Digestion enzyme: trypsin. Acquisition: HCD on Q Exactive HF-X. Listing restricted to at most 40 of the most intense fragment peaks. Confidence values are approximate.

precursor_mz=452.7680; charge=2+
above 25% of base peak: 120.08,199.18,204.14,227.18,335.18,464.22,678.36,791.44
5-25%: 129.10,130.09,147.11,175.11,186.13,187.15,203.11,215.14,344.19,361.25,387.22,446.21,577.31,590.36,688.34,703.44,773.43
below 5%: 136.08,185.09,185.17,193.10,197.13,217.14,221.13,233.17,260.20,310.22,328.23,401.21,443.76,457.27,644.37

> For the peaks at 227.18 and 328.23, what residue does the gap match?
A residue mass of 101.05, that of threonine (T), matches the observed gap of 101.05.

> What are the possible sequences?
- ILTIEMGK | 0.99

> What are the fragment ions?
129.10 is y_1-H2O, 130.09 is y_1-NH3, 147.11 is y_1, 186.13 is y_2-H2O, 187.15 is LT-CO internal, 197.13 is LT-H2O internal, 199.18 is a_2, 204.14 is y_2, 215.14 is LT internal, 227.18 is b_2, 310.22 is b_3-H2O, 328.23 is b_3, 335.18 is y_3, 344.19 is TIE internal, 387.22 is y_7-H2O(2+), 443.76 is precursor-H2O(2+), 446.21 is y_4-H2O, 457.27 is LTIE internal, 464.22 is y_4, 577.31 is y_5, 678.36 is y_6, 773.43 is y_7-H2O, 791.44 is y_7